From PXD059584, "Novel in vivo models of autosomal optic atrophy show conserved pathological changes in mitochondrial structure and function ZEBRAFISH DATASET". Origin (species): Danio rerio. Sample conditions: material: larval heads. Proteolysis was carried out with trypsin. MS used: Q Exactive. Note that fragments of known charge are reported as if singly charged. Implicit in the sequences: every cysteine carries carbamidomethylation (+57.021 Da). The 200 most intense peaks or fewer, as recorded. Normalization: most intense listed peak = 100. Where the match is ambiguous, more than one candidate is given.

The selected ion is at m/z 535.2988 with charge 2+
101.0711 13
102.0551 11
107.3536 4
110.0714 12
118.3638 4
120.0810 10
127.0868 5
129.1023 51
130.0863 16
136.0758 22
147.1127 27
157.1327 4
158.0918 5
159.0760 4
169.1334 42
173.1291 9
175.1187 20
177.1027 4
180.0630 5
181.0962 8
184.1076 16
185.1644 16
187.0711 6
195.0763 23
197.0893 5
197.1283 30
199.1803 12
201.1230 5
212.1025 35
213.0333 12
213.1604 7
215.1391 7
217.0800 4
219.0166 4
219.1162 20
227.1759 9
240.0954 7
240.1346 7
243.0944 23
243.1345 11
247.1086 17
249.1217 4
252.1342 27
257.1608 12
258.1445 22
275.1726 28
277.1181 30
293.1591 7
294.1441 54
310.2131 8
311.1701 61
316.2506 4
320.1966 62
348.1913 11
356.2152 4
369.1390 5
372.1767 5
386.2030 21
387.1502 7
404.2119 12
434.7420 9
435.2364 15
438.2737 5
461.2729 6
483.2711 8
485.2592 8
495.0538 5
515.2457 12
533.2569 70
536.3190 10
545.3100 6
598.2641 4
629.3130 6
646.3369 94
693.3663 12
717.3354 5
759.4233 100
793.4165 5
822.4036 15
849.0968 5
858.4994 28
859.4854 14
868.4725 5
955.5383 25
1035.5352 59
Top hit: NPVIIEEQK
Posterior probability: 0.99
Other candidates: -
PTMs: none; Monoisotopic mass: 1068.5815 Da; Share of listed intensity explained: 62%; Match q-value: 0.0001; Protein: Titin isoform X1 (ttn.1, A0AC58GHJ4)
Ions assigned:
- 101.0711: imm. Q
- 102.0551: imm. E
- 129.1023: y1-18
- 130.0863: y1-17
- 147.1127: y1
- 169.1334: internal PV-28
- 184.1076: a2
- 185.1644: internal VI-28
- 195.0763: b2-17
- 197.1283: internal PV
- 199.1803: internal II-28
- 212.1025: b2
- 213.1604: internal VI
- 215.1391: internal IE-28
- 227.1759: internal II
- 243.1345: internal IE
- 257.1608: y2-18
- 258.1445: y2-17
- 275.1726: y2
- 293.1591: b3-18
- 294.1441: b3-17
- 310.2131: internal PVI
- 311.1701: b3
- 356.2152: internal IIE
- 369.1390: internal EEQ-18
- 372.1767: internal IEE
- 386.2030: y3-18
- 387.1502: internal EEQ
- 404.2119: y3
- 485.2592: internal IIEE
- 515.2457: y4-18
- 533.2569: y4
- 629.3130: y5-17
- 646.3369: y5
- 759.4233: y6
- 858.4994: y7
- 955.5383: y8